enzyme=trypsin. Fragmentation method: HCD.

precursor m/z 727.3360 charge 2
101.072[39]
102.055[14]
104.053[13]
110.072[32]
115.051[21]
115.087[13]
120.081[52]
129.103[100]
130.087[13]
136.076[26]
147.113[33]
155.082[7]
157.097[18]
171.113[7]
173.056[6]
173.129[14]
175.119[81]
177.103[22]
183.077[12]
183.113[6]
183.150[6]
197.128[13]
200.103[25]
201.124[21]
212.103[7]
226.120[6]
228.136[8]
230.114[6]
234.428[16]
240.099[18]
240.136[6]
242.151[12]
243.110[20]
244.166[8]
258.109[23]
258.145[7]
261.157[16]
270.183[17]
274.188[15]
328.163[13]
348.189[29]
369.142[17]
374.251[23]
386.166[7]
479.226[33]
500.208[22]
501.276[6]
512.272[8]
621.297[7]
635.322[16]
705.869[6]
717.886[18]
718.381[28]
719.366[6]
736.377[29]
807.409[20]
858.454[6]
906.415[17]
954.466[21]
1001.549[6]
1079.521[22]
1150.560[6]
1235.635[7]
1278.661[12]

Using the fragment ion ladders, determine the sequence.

Precursor m/z = 727.3360, charge = 2+, neutral mass = 1452.657 Da.

Beginning at water plus a proton (19.018), read the y ions from the C-terminus:
y1 147.113: +128.095 = K
y2 261.157: +114.044 = N
y3 348.189: +87.032 = S
y4 479.226: +131.037 = M
y ion 635.322: +156.096 = tentatively R, or G + V, order unknown
y ion 736.377: +101.055 = T
y ion 807.409: +71.032 = A
y ion 954.466: +147.057 = F
Remaining mass between the last y ion and MH+: 499.20 = an unassigned stretch

b series | from N-terminus | start H+ (1.007):
b ion 115.051: +114.044 = tentatively N, or G + G
b ion 243.110: +128.059 = Q
b ion 500.208: +257.098 = tentatively A + W, or C(+57.02) + P, or E + Q, order unknown

The steps fix [114.044 Da]Q[257.098 Da]FAT[156.096 Da]MSNK, where a mass stands for residues that they leave open.

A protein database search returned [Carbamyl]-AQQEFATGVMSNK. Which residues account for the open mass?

114.044 = [Carbamyl]-A (calculated 114.043)
257.098 = QE (calculated 257.101)
156.096 = GV (calculated 156.090)
Total: 1452.667 Da calculated, 1452.657 Da from the precursor.

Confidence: 90%
Interpreted peaks:
y1 147.113
y2 261.157
y3 348.189
y4 479.226
y6 635.322
y7 736.377
y8 807.409
y9 954.466
b1 115.051
b2 243.110
b4 500.208
y1-H2O 129.103
y1-NH3 130.087
int. ATG-H2O 212.103
int. ATG 230.114
int. TGV-H2O 240.136
int. TGV 258.145
int. QQE 386.166
imm(Q) 101.072
imm(E) 102.055
imm(M) 104.053
imm(F) 120.081